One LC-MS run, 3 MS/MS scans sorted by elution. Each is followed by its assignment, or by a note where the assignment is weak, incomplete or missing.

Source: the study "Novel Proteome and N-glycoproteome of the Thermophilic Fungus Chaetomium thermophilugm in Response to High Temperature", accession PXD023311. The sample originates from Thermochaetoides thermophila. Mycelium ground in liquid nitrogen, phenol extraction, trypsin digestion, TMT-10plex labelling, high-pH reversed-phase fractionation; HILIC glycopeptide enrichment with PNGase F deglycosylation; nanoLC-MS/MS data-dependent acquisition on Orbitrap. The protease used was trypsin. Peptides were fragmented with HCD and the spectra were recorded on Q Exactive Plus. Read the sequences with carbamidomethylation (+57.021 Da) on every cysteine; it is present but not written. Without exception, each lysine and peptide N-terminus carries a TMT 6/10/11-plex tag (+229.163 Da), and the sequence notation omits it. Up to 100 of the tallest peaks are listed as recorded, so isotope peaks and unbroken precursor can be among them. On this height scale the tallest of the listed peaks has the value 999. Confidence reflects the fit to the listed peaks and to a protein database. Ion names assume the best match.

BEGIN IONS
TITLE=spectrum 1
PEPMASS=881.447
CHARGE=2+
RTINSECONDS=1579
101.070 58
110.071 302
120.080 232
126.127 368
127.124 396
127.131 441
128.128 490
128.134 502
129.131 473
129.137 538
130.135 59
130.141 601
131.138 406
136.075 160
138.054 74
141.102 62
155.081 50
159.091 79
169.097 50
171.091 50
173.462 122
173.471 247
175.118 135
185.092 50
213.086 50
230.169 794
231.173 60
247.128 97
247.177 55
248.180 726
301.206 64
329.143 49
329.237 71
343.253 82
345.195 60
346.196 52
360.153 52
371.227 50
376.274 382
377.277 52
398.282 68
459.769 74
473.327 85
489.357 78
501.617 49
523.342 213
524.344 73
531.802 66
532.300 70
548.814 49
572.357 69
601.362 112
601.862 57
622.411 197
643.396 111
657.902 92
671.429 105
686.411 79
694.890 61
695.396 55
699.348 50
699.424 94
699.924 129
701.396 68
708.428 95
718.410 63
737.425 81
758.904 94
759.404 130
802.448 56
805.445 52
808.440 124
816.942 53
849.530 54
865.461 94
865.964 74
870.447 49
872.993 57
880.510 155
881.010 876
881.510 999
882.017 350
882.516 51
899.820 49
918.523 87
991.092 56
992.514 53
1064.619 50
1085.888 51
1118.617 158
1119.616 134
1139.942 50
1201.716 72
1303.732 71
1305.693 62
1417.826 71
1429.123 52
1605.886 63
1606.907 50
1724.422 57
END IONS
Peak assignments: no ion series assigned
Candidate sequences: unidentified

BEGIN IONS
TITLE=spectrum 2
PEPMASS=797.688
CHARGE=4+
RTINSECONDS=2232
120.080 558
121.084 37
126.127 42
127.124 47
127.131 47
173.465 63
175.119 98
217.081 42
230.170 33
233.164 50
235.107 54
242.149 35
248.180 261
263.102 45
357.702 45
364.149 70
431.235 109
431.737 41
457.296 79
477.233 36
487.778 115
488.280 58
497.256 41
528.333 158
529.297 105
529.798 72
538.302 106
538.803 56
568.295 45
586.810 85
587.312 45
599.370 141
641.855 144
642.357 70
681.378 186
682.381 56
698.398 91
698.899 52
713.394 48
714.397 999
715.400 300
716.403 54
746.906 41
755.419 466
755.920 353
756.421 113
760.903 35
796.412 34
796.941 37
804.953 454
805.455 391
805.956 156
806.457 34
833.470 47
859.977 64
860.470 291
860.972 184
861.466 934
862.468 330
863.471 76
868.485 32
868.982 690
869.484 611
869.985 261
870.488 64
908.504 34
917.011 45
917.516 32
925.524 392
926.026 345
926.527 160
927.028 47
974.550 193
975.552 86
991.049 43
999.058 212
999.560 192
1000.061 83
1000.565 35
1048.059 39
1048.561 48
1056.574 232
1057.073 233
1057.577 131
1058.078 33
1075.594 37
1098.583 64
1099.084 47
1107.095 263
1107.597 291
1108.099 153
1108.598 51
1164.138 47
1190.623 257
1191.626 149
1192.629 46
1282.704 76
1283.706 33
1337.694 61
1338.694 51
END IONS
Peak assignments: no ion series assigned
Candidate sequences: unknown

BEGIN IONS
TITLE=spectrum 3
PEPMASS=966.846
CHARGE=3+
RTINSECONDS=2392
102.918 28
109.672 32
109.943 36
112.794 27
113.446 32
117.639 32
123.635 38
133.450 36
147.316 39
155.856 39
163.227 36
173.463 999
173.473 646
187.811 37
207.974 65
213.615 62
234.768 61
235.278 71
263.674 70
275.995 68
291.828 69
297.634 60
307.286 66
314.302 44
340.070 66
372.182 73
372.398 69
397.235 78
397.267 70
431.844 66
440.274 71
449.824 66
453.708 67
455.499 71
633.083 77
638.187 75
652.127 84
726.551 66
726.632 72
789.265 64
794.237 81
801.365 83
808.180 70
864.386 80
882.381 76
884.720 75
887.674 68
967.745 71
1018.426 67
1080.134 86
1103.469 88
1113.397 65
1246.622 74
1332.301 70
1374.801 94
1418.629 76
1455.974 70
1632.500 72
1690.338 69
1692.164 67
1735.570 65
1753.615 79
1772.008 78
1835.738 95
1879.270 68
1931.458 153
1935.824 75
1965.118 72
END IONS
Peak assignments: no ion series assigned
Candidate sequences: no peptide assigned